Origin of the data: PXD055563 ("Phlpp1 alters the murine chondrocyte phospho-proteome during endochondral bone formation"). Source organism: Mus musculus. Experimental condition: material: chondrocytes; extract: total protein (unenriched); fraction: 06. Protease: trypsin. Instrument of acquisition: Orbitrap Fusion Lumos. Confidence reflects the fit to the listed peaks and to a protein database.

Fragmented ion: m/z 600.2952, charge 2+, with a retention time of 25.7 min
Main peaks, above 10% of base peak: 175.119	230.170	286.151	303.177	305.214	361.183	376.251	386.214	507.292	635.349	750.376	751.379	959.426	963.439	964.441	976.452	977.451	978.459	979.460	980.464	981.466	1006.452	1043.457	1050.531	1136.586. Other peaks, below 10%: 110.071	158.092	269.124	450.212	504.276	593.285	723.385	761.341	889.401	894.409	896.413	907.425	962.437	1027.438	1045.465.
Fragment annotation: 158.092 y(1)-NH3, 175.119 y(1), 286.151 y(2)-NH3, 303.177 y(2), 305.214 whole tag, 376.251 b(1), 386.214 y(3)-CH4SO, 450.212 y(3), 507.292 b(2), 635.349 b(3), 750.376 b(4)
Candidate sequences:
1. (+304.21)-AMQDM(+15.99)QR | 99%
Molecular formula: C41[13C]7H83N13[15N]2O16S2; Monoisotopic mass: 1198.5759 Da; Explained intensity: 27%; Bond coverage: 6 of 6; Protein: Opioid growth factor receptor (Ogfr, Q99PG2); Protein positions: 58-64; Measured neutral mass: 1198.576 Da